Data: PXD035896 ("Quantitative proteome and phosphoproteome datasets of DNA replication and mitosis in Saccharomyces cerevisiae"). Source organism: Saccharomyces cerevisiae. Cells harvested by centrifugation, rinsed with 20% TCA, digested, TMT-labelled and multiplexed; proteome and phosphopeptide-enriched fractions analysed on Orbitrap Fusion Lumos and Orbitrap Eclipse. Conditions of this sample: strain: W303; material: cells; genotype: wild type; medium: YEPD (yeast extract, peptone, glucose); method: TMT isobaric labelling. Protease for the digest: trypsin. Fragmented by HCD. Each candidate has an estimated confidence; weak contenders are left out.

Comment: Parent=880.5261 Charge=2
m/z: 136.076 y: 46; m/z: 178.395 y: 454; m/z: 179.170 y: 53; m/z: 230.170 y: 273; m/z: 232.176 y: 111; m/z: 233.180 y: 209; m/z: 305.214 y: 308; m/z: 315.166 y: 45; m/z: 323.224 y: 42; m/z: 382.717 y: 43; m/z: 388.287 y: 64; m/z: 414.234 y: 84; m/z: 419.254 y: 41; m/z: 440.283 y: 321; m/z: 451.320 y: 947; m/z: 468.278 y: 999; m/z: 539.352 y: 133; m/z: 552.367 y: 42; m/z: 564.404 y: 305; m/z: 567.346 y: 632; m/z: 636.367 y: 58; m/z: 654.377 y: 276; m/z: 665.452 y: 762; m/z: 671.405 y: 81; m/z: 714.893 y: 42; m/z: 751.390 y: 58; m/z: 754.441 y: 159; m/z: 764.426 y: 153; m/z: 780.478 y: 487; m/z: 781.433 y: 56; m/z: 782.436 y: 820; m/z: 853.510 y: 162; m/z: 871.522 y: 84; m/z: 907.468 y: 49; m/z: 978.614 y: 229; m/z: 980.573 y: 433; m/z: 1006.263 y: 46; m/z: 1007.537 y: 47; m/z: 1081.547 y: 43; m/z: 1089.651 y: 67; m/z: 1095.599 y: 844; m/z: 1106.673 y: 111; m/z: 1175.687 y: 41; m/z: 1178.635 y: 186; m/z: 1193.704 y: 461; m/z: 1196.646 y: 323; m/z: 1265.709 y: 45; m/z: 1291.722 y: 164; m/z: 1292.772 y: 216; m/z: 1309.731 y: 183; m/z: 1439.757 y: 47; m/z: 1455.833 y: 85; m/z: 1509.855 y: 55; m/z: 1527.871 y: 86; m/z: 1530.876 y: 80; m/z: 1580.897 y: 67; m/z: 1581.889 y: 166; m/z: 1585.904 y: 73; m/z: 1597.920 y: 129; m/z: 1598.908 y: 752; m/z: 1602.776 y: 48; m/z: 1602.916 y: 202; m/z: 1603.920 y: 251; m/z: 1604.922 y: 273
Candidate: (tmtpro)-YVSQVVDTIK(tmtpro)
ID confidence: 0.99
Modified residues: a TMTpro tag on the N-terminus and a TMTpro tag on K10 | Error: -0.0 ppm | Bonds covered: 8 of 9 | From protein: Uncharacterized protein YBR197C (YBR197C, P38306) | Residues: 203-212 | Precursor neutral mass: 1759.038 Da
Peak labels: y1 451.320, y2 564.404, y3 665.452, y4 780.478, y6 978.614, y7 1106.673, y8 1193.704, y9 1292.772, b1 468.278, b2 567.346, b3 654.377, b4 782.436, b6 980.573, b7 1095.599, b8 1196.646, b9 1309.731, y7-NH3 1089.651, y8-H2O 1175.687, b3-H2O 636.367, b4-H2O 764.426, b8-H2O 1178.635, b9-H2O 1291.722, a2 539.352, a4 754.441, p-H2O 2+ 871.522, int(VSQ) 315.166, int(VSQV) 414.234, immonium Y 136.076, cleaved tag 305.214